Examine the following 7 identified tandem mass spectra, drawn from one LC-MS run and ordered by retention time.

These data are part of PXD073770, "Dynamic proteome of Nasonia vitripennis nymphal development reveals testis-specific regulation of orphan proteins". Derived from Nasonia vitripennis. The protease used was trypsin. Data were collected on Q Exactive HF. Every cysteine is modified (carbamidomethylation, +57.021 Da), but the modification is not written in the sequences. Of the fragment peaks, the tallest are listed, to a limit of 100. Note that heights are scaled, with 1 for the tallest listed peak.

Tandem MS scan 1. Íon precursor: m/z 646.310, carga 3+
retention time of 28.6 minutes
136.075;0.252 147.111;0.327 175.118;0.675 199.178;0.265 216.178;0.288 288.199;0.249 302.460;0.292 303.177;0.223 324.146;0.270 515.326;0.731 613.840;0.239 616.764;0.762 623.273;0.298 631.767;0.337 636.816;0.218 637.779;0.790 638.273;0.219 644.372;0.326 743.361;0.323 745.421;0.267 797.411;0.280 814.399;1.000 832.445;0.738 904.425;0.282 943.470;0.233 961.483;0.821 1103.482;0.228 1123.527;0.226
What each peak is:
175.118: y1
303.177: y2
515.326: y4
637.779: b11-NH3(2+)
644.372: y5
743.361: b6
745.421: y6
814.399: b7
832.445: y7
943.470: y8-H2O
961.483: y8
1103.482: b9
Hits: {"LRETENACESTEIVQR via the M+2 peak": "90%"}
Intensity explained: 57%
Protein: MIF4G domain-containing protein (100114497, A0A7M7G537)
Measured neutral mass: 1935.908 Da (M+2 peak)

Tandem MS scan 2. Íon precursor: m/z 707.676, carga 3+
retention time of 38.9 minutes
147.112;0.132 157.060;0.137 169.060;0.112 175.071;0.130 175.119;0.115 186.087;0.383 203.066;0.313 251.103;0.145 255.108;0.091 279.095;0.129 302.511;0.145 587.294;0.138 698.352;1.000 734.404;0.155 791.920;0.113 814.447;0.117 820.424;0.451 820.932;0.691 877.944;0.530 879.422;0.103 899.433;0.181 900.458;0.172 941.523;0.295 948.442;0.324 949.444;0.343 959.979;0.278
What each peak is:
147.112: y1
175.071: a2
203.066: b2
734.404: y13(2+)
791.920: y14(2+)
820.424: y15(2+)
820.932: y15(2+) iso1
877.944: y16(2+)
941.523: y8
Hits: {"SDYDGDANDLIVGCRPKPK via the M+1 peak": "90%"}
Intensity explained: 42%
Protein: Dumpy (A0A7M7QVF9)
Measured neutral mass: 2120.006 Da (M+1 peak)

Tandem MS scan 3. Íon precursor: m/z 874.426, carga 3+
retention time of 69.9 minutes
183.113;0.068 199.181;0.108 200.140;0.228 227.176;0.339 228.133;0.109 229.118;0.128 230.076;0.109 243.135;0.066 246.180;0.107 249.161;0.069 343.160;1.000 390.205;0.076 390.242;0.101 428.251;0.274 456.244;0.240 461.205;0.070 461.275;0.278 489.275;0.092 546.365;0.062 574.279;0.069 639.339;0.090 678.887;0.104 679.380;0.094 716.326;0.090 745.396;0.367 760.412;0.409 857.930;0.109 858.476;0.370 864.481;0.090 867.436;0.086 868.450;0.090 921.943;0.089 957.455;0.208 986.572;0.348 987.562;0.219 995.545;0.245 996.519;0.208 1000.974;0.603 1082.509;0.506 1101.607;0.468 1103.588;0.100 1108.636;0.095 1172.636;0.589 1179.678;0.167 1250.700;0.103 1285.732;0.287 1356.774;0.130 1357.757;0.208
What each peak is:
229.118: b2
246.180: y2
343.160: b3
428.251: a4
456.244: b4
489.275: y8-H2O(2+)
639.339: y5
867.436: y7
921.943: y16(2+)
957.455: y17(2+)
995.545: y8
1000.974: y18(2+)
1082.509: y19(2+)
1108.636: y9
1179.678: y10
1250.700: y11
Hits: {"IDNLYSAESDCTAAIKLDETYVK via the M+2 peak": "99%"}
Intensity explained: 40%
Protein: RNA polymerase II-associated protein 3 (A0A7M7H5T5)
Measured neutral mass: 2620.256 Da (M+2 peak)

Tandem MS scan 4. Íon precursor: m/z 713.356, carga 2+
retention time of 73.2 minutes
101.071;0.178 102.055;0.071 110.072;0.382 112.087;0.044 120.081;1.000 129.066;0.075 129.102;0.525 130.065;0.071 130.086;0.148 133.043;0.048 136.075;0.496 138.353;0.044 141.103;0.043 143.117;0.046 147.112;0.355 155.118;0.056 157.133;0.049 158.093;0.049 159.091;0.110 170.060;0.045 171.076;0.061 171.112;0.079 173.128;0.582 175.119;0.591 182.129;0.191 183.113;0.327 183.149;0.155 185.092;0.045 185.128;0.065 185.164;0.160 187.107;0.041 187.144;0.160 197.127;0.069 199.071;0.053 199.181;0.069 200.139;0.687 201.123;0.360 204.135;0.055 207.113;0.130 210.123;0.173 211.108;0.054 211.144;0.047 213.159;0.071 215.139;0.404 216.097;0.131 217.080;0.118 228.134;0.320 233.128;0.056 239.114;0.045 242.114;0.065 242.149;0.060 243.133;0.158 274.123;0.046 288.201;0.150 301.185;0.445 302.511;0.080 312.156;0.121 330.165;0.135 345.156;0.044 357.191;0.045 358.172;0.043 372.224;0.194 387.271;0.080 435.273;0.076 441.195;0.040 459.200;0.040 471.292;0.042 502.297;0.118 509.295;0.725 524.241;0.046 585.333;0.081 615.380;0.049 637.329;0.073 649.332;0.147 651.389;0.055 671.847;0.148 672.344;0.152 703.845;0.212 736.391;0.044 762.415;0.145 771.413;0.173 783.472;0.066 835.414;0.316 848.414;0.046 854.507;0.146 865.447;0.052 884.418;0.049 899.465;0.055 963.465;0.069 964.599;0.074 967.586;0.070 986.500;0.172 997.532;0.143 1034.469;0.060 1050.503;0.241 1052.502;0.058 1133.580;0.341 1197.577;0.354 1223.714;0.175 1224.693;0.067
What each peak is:
101.071: a1
112.087: Imm-R-NH3
120.081: Imm-F
158.093: y1-NH3
159.091: Imm-W
175.119: y1
200.139: a2
210.123: b2-H2O
211.108: b2-NH3
228.134: b2
288.201: y2
357.191: b3-H2O
358.172: b3-NH3
387.271: y3
502.297: y4
585.333: y5-CH4SO
649.332: y5
703.845: parent-H2O(2+)
771.413: y6-CH4SO
835.414: y6
899.465: y7-CH4SO
963.465: y7
986.500: y8-CH4SO
1050.503: y8
1197.577: y9
Hits: {"QVFSQWM(+15.99)DVIR via the M+1 peak": "99%"}
Intensity explained: 35%
Measured neutral mass: 1424.697 Da (M+1 peak)

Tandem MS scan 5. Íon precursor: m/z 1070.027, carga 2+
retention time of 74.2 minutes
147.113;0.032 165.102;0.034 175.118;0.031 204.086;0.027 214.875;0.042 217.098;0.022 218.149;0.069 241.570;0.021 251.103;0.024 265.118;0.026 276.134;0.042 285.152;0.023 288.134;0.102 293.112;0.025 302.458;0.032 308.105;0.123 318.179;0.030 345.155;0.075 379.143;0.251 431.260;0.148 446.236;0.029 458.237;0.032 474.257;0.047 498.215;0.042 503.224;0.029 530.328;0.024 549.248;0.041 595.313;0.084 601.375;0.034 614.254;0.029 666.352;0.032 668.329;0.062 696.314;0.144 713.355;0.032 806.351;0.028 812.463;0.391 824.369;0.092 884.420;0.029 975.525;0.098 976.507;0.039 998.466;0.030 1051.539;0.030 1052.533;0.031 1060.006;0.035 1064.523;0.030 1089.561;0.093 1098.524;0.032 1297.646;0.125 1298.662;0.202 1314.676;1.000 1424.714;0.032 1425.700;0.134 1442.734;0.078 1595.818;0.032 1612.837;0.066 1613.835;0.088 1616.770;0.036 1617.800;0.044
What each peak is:
147.113: y1
218.149: y2
276.134: int(AFG)
308.105: b2
318.179: int(FGL)
379.143: b3
431.260: y4
446.236: int(FGLQ)
503.224: int(PQNY)
530.328: y5
696.314: b6
713.355: y13-NH3(2+)
812.463: y8
824.369: b7
975.525: y9
1089.561: y10
1297.646: y12-NH3
1314.676: y12
1425.700: y13-NH3
1442.734: y13
1595.818: y15-NH3
1612.837: y15
1613.835: y15 iso1
Hits: {"FCAFGLQPQNYPNAVNVAK via the M+1 peak": "99%"}
Intensity explained: 68%
Measured neutral mass: 2138.039 Da (M+1 peak)

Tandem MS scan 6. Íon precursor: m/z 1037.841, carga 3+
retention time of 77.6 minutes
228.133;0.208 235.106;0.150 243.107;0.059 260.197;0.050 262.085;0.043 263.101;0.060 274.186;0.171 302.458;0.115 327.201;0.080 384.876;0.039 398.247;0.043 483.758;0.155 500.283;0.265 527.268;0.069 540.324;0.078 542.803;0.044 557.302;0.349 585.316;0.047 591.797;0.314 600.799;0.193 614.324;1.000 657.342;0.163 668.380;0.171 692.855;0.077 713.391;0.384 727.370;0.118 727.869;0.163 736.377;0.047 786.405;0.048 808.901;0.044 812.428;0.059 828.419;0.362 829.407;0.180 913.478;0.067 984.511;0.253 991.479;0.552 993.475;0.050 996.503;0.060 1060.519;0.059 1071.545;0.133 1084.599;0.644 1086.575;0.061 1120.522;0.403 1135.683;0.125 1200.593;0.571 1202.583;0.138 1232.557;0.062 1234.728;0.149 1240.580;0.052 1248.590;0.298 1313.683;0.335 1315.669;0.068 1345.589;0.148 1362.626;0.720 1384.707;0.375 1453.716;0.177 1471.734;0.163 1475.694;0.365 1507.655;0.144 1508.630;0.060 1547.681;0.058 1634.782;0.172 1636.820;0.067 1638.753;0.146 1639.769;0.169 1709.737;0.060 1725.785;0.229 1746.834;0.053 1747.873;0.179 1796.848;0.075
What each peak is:
228.133: int(LN)
243.107: int(NQ)
274.186: y2
398.247: b3
483.758: b10-H2O(2+)
500.283: y4
527.268: b11-H2O(2+)
540.324: b5
557.302: y5
591.797: b12-H2O(2+)
600.799: b12(2+)
614.324: y6
657.342: b13(2+)
668.380: b6
692.855: b14(2+)
713.391: y7
727.370: b15-H2O(2+)
727.869: b15-NH3(2+)
736.377: b15(2+)
808.901: b16-H2O(2+)
812.428: b8
828.419: y8
913.478: b9
984.511: b10
991.479: y9
1071.545: b11
1120.522: y10
1200.593: b12
1248.590: y11
1313.683: b13
1345.589: y12-NH3
1362.626: y12
1384.707: b14
1453.716: b15-H2O
1471.734: b15
1475.694: y13
1634.782: b16
1638.753: y14
1639.769: y14 iso1
1725.785: y15
1747.873: b17
1796.848: y16
Hits: {"RLQAAQGSTASEIASYLNQEYDVGGPEVR via the M+2 peak": "99%"}
Intensity explained: 78%
Protein: H15 domain-containing protein (100118976, A0A7M7G7S5)
Measured neutral mass: 3110.501 Da (M+2 peak)

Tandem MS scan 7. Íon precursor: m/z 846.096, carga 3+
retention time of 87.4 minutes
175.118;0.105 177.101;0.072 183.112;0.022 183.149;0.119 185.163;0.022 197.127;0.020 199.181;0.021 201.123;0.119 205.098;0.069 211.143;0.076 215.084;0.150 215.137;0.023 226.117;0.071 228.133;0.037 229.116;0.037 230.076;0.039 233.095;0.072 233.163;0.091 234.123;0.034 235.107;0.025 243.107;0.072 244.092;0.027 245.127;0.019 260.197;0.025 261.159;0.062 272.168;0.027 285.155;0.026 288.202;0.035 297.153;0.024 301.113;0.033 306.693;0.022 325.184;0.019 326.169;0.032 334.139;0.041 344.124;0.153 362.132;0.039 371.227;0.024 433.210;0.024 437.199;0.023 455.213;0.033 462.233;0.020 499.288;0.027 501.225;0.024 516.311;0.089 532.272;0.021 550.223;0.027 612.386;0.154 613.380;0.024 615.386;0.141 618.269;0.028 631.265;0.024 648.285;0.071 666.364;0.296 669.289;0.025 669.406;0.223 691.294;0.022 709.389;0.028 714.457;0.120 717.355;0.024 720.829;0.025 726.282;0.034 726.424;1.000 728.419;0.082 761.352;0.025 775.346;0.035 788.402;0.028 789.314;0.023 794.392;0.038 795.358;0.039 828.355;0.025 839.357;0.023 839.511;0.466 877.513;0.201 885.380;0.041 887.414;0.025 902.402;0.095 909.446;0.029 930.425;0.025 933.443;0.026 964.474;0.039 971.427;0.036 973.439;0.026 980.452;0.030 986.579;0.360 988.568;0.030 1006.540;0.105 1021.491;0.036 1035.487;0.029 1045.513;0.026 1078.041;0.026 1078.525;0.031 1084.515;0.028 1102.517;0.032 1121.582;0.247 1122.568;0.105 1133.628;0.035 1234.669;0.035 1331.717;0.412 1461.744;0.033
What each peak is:
175.118: y1
228.133: int(LGG)
285.155: b3
288.202: y2
301.113: int(ADN)
306.693: y5(2+)
325.184: int(PLN)
612.386: y5
669.406: y6
709.389: y7-NH3
726.424: y7
789.314: b7
839.511: y8
885.380: b8-NH3
902.402: b8
971.427: b9-H2O
986.579: y9
1084.515: b10-H2O
1102.517: b10
1133.628: y10
Hits: {"GINNDM(+15.99)QISIADNFFLGGPLNLR via the M+1 peak": "99%"}
Intensity explained: 38%
Measured neutral mass: 2535.266 Da (M+1 peak)